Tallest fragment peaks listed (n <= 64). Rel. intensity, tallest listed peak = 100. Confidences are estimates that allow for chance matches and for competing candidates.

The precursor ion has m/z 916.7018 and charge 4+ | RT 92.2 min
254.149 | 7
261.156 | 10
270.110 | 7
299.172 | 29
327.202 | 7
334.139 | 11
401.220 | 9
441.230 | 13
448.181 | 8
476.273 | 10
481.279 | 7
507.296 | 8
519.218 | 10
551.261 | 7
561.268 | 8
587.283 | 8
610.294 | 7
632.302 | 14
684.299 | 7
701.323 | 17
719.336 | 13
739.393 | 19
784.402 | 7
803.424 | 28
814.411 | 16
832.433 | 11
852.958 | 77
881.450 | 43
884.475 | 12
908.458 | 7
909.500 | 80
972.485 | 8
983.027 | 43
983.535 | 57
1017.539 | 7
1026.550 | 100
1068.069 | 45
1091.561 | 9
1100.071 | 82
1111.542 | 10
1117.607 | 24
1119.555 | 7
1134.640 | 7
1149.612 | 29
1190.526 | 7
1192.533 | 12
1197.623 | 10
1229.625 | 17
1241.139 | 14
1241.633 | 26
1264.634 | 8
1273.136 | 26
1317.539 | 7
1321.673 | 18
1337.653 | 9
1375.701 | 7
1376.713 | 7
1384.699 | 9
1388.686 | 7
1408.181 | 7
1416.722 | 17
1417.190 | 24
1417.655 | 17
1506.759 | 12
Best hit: INAFDASIGTESC(+57.02)VM(+15.99)SFIVQRPITEPGFYLER [99%]
Molecular formula: C163H251N41O51S2
Precursor error: +0.9 ppm
Share of listed intensity explained: 77%
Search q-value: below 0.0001
Protein match: Ribulose bisphosphate carboxylase small subunit (rbcS, P24395)
Position in protein: 82-113
Organism: Ectocarpus siliculosus
Ions assigned: b3 at 299.172; int. AFD at 334.139; y7²⁺ at 441.230; int. NAFD at 448.181; b5 at 561.268; b6 at 632.302; b7-H2O at 701.323; b7 at 719.336; y12²⁺ at 739.393; y6 at 784.402; y13²⁺ at 803.424; b8-H2O at 814.411; y14²⁺ at 852.958; y7 at 881.450; y15²⁺ at 909.500; b10-H2O at 972.485; y16²⁺ at 983.027; y16²⁺+i at 983.535; y17-H2O²⁺ at 1017.539; y17²⁺ at 1026.550; y18-CH4SO²⁺ at 1068.069; y18-NH3²⁺ at 1091.561; y18²⁺ at 1100.071; y9 at 1111.542; y19-CH4SO²⁺ at 1117.607; y19²⁺ at 1149.612; y20-CH4SO²⁺ at 1197.623; y20²⁺ at 1229.625; y21-CH4SO²⁺ at 1241.139; y21-CH4SO²⁺+i at 1241.633; y21²⁺ at 1273.136; y11 at 1321.673; y22²⁺ at 1337.653; y24-NH3²⁺ at 1408.181

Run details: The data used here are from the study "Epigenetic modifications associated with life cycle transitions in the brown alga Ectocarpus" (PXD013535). Material from Ectocarpus siliculosus was analysed. The sample: strain: Ec32; material: histones from isolated nuclei; extract: acid-extracted histones, SDS-PAGE gel band, protease digest. Peptides were generated by digestion with trypsin. Which instrument and fragmentation? Q Exactive HF-X and HCD.